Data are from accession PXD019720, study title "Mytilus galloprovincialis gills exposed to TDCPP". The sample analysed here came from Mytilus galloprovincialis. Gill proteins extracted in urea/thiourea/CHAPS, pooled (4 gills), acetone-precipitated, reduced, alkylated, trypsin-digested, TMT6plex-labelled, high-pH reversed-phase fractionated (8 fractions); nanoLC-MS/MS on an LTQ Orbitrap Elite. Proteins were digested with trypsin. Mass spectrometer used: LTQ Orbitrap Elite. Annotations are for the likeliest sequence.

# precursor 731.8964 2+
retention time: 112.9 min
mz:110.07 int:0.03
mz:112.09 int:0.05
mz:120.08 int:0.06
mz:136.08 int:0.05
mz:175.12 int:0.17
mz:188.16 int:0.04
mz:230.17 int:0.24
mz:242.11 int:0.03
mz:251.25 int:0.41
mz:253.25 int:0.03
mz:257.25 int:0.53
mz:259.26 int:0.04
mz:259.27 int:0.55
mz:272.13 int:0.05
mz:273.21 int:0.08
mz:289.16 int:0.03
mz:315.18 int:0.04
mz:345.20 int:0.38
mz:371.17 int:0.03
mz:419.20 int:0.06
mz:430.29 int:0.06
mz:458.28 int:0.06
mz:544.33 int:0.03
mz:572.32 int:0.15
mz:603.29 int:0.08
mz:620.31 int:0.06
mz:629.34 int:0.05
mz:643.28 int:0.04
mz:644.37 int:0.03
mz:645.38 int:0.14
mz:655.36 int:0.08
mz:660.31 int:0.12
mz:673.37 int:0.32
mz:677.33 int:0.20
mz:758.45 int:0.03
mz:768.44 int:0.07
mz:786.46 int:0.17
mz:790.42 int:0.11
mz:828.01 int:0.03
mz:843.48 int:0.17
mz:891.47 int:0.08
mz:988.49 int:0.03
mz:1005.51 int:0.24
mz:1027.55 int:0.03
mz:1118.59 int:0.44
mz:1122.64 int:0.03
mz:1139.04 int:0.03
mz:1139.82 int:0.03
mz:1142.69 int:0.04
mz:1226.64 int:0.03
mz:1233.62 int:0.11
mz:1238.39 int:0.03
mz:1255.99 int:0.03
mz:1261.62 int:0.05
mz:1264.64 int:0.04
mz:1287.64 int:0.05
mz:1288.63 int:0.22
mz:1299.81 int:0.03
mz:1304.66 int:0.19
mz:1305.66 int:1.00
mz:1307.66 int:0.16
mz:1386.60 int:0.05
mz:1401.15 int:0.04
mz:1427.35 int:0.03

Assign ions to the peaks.
1118.59,y10
345.20,b1
673.37,b4
230.17,whole tag
1005.51,y9
677.33,y6
175.12,y1
843.48,b6
786.46,b5
572.32,b3
645.38,a4
660.31,y6-NH3
790.42,y7
603.29,y5-NH3
891.47,y8
655.36,b4-H2O
768.44,b5-H2O
458.28,b2
120.08,F immonium
430.29,a2
620.31,y5
419.20,y3-NH3
272.13,y2-NH3
112.09,R-NH3 immonium
242.11,internal GPS
1027.55,b8
289.16,y2
988.49,y9-NH3
544.33,a3

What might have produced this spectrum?
[TMT6plex]-DINTIGPSFNR
Confidence: firm, 99%

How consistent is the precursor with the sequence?
A theoretical m/z of 731.8962 puts the error at +0.2 ppm.

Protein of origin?
Uncharacterized protein (MGAL_10B019303, A0A8B6C9C6), residues 115 to 125.

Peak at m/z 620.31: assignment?
The signal at m/z 620.31 is annotated y5: the last 5 residues (PSFNR), charge 1+.